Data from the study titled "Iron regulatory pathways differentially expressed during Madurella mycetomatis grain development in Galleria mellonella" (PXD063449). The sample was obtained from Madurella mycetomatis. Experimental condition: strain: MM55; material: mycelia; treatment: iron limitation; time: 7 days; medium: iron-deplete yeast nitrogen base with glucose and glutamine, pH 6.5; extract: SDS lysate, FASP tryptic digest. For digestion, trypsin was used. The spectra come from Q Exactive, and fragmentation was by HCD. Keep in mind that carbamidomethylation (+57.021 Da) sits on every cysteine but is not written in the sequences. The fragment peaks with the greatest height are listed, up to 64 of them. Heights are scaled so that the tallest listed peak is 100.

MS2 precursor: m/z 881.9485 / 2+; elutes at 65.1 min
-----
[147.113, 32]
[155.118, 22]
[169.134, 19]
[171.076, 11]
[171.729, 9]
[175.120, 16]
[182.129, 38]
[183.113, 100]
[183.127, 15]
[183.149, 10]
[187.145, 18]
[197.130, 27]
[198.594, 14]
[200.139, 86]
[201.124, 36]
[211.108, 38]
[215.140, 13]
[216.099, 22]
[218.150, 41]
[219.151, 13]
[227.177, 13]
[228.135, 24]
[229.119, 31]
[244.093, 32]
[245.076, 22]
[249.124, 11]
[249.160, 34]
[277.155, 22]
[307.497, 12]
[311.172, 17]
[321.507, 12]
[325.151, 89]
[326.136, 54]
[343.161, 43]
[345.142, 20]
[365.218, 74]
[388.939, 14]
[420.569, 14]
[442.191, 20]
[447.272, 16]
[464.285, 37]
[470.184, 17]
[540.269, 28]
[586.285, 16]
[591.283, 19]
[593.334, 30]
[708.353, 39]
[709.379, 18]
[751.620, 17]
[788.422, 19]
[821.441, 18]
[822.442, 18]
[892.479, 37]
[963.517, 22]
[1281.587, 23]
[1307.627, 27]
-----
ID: QVDITNEAALDEVFAK (0.99)
Modifications: none
Elemental formula: C77H123N19O28
Mass error: +2.2 ppm
Matched intensity: 63%
Backbone bonds with an ion: 11 of 15
Organism: Madurella mycetomatis
Observed mass: 1761.882 Da
Order not shown by the fragments: Q1-V2, I4-E7
Fragment matches: y1 147.113 | internal IT-CO 187.145 | internal IT-H2O 197.130 | a2 200.139 | y2-NH3 201.124 | b2-NH3 211.108 | internal IT 215.140 | internal TN 216.099 | y2 218.150 | y2 isotope 219.151 | b2 228.135 | internal DI 229.119 | internal NE 244.093 | internal DE 245.076 | b3-H2O 325.151 | b3-NH3 326.136 | b3 343.161 | internal TNE 345.142 | y3 365.218 | y4 464.285 | b5-NH3 540.269 | y5 593.334 | y6 708.353 | y7 821.441 | y7 isotope 822.442 | y8 892.479 | y9 963.517 | b12-H2O 1281.587